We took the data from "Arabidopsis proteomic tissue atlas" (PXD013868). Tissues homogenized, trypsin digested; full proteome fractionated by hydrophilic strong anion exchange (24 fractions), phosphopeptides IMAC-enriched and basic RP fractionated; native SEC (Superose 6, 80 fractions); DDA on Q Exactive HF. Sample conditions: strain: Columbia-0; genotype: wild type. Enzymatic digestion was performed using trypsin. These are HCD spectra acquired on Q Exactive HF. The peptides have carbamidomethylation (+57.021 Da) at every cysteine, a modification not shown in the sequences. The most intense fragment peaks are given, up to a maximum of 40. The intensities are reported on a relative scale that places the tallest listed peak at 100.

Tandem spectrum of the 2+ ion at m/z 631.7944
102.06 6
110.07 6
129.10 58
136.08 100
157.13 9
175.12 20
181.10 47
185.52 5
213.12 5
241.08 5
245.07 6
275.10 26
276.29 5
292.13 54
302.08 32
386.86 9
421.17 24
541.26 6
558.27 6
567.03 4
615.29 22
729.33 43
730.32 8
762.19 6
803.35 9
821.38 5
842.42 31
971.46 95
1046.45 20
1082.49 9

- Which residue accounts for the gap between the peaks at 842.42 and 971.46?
  Observed difference: 129.04. Matching residue: glutamate (E). Residue mass: 129.04.

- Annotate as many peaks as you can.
  imm. E = 102.06; imm. Y = 136.08; y(1) = 175.12; b(2)-NH3 = 275.10; b(2) = 292.13; b(3) = 421.17; y(9)-H2O 2+ = 541.26; y(4) = 558.27; y(5) = 615.29; y(6) = 729.33; y(7) = 842.42; y(8) = 971.46; y(9)-NH3 = 1082.49

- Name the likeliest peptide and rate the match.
  #1 YQEINGGYYR (confidence 0.99)

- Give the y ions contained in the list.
  y1, y4, y5, y6, y7 and y8.

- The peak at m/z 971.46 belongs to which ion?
  Ion: y(8). m/z: 971.46. Corresponds to the last 8 residues (EINGGYYR), charge 1+.